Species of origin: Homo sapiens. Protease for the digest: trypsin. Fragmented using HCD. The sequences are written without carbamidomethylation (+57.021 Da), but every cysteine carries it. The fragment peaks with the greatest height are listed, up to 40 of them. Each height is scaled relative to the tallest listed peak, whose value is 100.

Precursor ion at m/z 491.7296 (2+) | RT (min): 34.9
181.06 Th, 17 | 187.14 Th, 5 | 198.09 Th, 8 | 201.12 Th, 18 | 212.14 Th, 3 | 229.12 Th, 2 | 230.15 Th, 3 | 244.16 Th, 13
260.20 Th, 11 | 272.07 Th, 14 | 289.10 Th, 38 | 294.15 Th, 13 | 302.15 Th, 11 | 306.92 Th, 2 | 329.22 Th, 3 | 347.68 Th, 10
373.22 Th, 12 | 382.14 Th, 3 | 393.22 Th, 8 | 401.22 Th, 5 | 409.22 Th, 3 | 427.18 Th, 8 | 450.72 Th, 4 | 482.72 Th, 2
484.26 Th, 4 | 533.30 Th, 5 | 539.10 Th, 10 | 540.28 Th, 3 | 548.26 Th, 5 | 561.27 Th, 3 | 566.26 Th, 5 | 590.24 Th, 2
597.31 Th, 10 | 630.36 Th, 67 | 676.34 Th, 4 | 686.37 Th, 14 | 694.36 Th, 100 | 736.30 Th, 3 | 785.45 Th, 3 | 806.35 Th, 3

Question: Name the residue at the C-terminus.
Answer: K (lysine).

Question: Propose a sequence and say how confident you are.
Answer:
1) CQPGFVM[Oxidation]K | 99%

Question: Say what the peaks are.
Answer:
  230.15 y(2)-64
  272.07 b(2)-17
  289.10 b(2)
  294.15 y(2)
  302.15 int. PGF
  329.22 y(3)-64
  347.68 y(6)^2
  393.22 y(3)
  401.22 int. PGFV
  482.72 precursor-18^2
  540.28 y(4)
  548.26 int. PGFVM[Oxidation]
  590.24 b(5)
  597.31 y(5)
  630.36 y(6)-64
  694.36 y(6)

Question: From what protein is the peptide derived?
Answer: Complement receptor type 1 (CR1, P17927), residues 266 to 273.

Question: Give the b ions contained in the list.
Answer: b2 and b5.

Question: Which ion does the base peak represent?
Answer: At m/z 694.36: y(6), corresponding to the last 6 residues (PGFVMK), charge 1+.

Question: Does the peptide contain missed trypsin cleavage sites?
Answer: No site was missed.